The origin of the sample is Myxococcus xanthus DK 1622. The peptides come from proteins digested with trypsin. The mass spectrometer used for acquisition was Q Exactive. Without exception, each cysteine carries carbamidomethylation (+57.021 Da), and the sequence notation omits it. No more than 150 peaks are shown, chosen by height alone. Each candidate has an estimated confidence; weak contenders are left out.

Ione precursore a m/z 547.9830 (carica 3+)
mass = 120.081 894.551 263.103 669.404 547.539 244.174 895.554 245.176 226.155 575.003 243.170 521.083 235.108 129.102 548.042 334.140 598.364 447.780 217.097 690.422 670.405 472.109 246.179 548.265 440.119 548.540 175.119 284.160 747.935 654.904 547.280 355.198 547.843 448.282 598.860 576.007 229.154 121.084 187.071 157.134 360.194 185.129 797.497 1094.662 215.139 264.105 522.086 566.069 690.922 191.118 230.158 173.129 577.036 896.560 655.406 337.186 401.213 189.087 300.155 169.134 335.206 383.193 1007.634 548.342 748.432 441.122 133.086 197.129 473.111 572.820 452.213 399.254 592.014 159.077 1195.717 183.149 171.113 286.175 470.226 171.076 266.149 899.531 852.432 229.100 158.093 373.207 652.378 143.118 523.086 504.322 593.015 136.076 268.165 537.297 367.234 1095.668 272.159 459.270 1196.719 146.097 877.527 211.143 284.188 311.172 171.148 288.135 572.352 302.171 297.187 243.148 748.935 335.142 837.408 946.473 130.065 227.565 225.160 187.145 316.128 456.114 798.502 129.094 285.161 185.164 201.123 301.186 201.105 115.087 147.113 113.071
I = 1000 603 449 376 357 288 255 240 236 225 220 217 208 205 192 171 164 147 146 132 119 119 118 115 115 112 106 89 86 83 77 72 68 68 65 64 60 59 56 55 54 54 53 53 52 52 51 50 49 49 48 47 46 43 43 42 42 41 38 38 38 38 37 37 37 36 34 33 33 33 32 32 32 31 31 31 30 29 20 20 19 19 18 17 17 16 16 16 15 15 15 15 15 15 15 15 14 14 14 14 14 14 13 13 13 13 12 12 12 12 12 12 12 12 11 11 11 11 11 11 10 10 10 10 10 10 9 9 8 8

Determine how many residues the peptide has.
Its length is 15 residues.

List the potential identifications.
FDALTSLPKPIQGVR, confident

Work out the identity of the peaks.
120.081  immonium F
894.551  y8
263.103  b2
669.404  y6
895.554  y8 isotope
226.155  PK internal
235.108  a2
334.140  b3
598.364  y11^2
447.780  y8^2
690.422  y13^2
670.405  y6 isotope
175.119  y1
284.160  LTS-18 internal
747.935  y14^2
654.904  y12^2
448.282  y8^2 isotope
598.860  y11^2 isotope
121.084  immonium F isotope
187.071  DA internal
157.134  AL-28 internal
185.129  AL internal
797.497  y7
1094.662  y10
215.139  LT internal
264.105  b2 isotope
690.922  y13^2 isotope
173.129  SL-28 internal
896.560  y8 2nd isotope
655.406  y12^2 isotope
189.087  TS internal
300.155  DAL internal
335.206  y6^2
1007.634  y9
748.432  y14^2 isotope
197.129  LT-18 internal
399.254  y7^2
159.077  DA-28 internal
1195.717  y11
183.149  LP-28 internal
286.175  ALT internal
171.076  TS-18 internal
158.093  y1-17
373.207  ALTS internal
652.378  y6-17
504.322  y9^2
268.165  ALT-18 internal
1095.668  y10 isotope
459.270  y4
1196.719  y11 isotope
877.527  y8-17
211.143  LP internal
572.352  y5
302.171  LTS internal
748.935  y14^2 2nd isotope
335.142  b3 isotope
187.145  LT-28 internal
316.128  b3-18
798.502  y7 isotope
285.161  LTS-18 internal isotope
201.123  SL internal

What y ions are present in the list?
y1, y4, y5, y6, y7, y8, y9, y10, y11, y12, y13 and y14.

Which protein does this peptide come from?
Lipoprotein (MXAN_7332, Q1CVX8), residues 167 to 181.

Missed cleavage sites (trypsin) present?
There are none.

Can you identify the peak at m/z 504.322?
m/z: 504.322 | Ion: y9^2 | Description: the last 9 residues (LPKPIQGVR), charge 2+